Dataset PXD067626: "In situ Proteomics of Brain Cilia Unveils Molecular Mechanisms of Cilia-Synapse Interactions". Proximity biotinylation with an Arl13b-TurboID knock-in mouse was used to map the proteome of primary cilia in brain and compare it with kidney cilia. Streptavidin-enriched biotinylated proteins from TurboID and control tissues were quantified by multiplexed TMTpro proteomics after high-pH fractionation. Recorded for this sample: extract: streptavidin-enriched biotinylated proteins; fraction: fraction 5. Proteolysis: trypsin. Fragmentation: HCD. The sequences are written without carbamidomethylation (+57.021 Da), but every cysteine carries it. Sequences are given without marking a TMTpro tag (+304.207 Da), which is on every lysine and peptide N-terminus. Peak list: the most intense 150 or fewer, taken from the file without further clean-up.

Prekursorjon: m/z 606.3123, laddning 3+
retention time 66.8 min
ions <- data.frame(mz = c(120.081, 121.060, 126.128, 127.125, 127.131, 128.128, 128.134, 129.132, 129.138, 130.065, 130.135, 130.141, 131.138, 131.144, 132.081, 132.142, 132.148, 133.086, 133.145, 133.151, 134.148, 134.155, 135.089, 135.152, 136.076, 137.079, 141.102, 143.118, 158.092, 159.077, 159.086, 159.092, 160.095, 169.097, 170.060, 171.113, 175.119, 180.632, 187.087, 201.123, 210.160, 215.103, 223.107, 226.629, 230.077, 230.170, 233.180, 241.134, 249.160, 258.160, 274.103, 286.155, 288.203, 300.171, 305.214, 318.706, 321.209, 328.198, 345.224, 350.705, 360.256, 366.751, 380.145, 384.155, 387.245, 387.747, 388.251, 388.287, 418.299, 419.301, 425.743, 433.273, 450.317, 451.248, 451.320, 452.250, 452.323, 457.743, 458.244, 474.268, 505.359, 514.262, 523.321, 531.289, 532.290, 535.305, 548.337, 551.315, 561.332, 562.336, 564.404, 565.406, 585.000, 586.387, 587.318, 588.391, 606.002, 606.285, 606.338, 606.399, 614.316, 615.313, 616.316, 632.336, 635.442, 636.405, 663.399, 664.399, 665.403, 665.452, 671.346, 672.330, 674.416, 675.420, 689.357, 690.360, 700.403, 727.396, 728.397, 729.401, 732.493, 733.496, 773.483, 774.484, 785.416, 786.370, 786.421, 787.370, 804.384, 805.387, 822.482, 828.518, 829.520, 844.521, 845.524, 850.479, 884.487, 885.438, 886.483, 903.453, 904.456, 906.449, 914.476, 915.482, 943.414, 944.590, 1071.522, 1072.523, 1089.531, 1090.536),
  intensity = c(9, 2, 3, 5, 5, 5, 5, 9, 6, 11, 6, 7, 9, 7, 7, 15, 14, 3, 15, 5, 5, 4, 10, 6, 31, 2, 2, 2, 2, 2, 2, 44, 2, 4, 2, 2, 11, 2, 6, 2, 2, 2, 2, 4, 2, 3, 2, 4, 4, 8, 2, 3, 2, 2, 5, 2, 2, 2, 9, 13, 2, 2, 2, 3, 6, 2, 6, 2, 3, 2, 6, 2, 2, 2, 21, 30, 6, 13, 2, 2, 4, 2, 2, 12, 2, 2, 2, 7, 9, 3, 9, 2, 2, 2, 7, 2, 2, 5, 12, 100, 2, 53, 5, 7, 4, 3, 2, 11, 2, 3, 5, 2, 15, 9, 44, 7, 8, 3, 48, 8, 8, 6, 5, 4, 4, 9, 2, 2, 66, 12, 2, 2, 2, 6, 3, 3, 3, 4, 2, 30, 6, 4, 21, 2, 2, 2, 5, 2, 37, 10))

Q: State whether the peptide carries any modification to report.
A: Yes, it bears oxidation on M1.

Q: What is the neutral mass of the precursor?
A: 1815.915 Da. Working: subtract the proton mass 1.00728 from the m/z, then multiply by 3.

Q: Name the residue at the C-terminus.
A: Arginine, i.e. R.

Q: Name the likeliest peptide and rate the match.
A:
1) M(ox)YIWVDGTGEGLR, 0.99

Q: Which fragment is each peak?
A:
ion	m/z
y1	175.119
y2	288.203
y3	345.224
y4	474.268
y5	531.289
y6	632.336
y7	689.357
y8	804.384
y9	903.453
y10	1089.531
b1	452.250
b2	615.313
b3	728.397
b4	914.476
y1-NH3	158.092
y3-NH3	328.198
y5-NH3	514.262
y7-H2O	671.346
y7-NH3	672.330
y8-H2O	786.370
y9-H2O	885.438
y10-H2O	1071.522
b2-CH4SO	551.315
b3-CH4SO	664.399
b4-CH4SO	850.479
a2	587.318
a3	700.403
a4	886.483
int. GL-CO	143.118
int. GT	159.077
int. GL	171.113
int. VD	215.103
int. WV-CO	258.160
int. DGT	274.103
int. WV	286.155
int. IW	300.171
Imm-Y	136.076
Imm-W	159.092
whole tag	305.214
tag reporter	126.128
tag reporter	127.125
tag reporter	127.131
tag reporter	128.128
tag reporter	128.134
tag reporter	129.132
tag reporter	129.138
tag reporter	130.135
tag reporter	130.141
tag reporter	131.138
tag reporter	131.144
tag reporter	132.142
tag reporter	132.148
tag reporter	133.145
tag reporter	133.151
tag reporter	134.148
tag reporter	134.155
tag reporter	135.152
Imm-Y isotope	137.079
Imm-W isotope	160.095
y5 isotope	532.290
b2 isotope	616.316
b3-CH4SO isotope	665.403
y7 isotope	690.360
b3 isotope	729.401
y8-H2O isotope	787.370
y8 isotope	805.387
y9 isotope	904.456
b4 isotope	915.482
y10-H2O isotope	1072.523
y10 isotope	1090.536

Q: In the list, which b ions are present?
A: b1, b2, b3 and b4.